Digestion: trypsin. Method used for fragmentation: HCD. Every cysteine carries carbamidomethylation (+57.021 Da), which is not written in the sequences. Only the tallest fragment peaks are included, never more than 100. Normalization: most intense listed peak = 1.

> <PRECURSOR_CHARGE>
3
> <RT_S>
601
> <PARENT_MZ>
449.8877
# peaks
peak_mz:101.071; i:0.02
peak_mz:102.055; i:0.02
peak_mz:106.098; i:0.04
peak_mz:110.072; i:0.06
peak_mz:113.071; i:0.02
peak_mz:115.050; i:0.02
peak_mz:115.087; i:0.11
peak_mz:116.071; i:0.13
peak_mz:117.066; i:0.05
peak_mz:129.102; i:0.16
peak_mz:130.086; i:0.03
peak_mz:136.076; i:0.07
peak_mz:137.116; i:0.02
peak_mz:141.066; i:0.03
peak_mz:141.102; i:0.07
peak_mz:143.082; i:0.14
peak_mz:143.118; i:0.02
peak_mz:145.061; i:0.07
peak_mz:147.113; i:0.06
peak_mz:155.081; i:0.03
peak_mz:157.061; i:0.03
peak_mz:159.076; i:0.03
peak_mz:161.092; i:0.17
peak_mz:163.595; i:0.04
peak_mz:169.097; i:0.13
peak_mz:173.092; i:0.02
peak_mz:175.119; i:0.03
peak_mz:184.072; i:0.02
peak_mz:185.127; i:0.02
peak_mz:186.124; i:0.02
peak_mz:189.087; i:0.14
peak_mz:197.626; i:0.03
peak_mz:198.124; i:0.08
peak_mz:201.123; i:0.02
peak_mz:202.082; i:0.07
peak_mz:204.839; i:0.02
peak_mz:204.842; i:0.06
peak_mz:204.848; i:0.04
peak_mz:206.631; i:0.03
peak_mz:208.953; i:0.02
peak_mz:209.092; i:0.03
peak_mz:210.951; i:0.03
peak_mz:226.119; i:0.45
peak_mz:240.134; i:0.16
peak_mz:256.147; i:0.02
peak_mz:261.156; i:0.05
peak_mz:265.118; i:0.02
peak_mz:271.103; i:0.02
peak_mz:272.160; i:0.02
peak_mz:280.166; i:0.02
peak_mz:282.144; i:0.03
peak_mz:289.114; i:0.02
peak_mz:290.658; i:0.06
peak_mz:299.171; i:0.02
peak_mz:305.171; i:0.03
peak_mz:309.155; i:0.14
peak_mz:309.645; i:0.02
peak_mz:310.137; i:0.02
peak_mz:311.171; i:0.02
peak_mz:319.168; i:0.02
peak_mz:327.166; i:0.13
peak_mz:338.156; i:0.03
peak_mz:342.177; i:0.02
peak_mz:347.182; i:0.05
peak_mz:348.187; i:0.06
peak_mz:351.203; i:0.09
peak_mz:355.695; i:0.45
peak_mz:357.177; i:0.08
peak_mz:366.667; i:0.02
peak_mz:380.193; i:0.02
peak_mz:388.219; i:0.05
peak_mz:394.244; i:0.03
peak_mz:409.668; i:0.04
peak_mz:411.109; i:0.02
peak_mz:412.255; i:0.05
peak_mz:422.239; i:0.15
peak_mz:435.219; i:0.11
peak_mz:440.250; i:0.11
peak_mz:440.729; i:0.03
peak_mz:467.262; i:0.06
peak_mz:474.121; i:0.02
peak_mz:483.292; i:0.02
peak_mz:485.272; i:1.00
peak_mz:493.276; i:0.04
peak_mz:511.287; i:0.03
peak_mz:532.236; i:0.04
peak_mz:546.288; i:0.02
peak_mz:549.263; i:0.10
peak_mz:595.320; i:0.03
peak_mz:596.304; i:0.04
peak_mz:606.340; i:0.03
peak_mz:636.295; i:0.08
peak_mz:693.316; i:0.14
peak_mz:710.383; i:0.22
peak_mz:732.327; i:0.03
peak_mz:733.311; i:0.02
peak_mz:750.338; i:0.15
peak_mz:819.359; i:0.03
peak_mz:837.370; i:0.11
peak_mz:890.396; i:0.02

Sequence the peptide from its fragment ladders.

The precursor ion at m/z 449.8877 carries charge 3+, so its neutral mass is 1346.641 Da.

y ladder, starting at 19.018 for water plus a proton, read from the C-terminus:
y1 147.113: +128.095 = K
y2 261.156: +114.043 = N
y3 348.187: +87.031 = S
y4 435.219: +87.032 = S
y5 549.263: +114.044 = N
y6 636.295: +87.032 = S
y7 693.316: +57.021 = G
y8 750.338: +57.022 = G
y9 837.370: +87.032 = S
Going from the last y ion to the whole peptide (MH+): 510.28 = an unassigned stretch

From the N-terminus, the b series, with one proton (1.007) as its origin:
b2 169.097: +168.090 = possibly A + P
b3 240.134: +71.037 = A
b4 327.166: +87.032 = S
b5 440.250: +113.084 = L/I
b6 511.287: +71.037 = A

Reading, N- to C-terminus: [168.090]ASLASGGSNSSNK (unresolved stretches are given as masses). L = Leu or Ile.

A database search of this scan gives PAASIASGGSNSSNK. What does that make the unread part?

PA weighs 168.090, for the gap of 168.090.
Its calculated mass is 1346.643 Da, and the precursor gives 1346.641.

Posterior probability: 99%
Fragment annotation: 147.113: y1 | 261.156: y2 | 348.187: y3 | 435.219: y4 | 549.263: y5 | 636.295: y6 | 693.316: y7 | 750.338: y8 | 837.370: y9 | 169.097: b2 | 240.134: b3 | 327.166: b4 | 440.250: b5 | 511.287: b6 | 129.102: y1-H2O | 130.086: y1-NH3 | 532.236: y5-NH3 | 309.645: y6-H2O(2+) | 310.137: y6-NH3(2+) | 338.156: y7-H2O(2+) | 732.327: y8-H2O | 733.311: y8-NH3 | 366.667: y8-H2O(2+) | 819.359: y9-H2O | 890.396: y10-H2O | 309.155: b4-H2O | 422.239: b5-H2O | 493.276: b6-H2O | 141.102: a2 | 299.171: a4 | 412.255: a5 | 483.292: a6 | 184.072: int SGG-H2O | 202.082: int SGG | 271.103: int SNS-H2O | 272.160: int ASI | 289.114: int SNS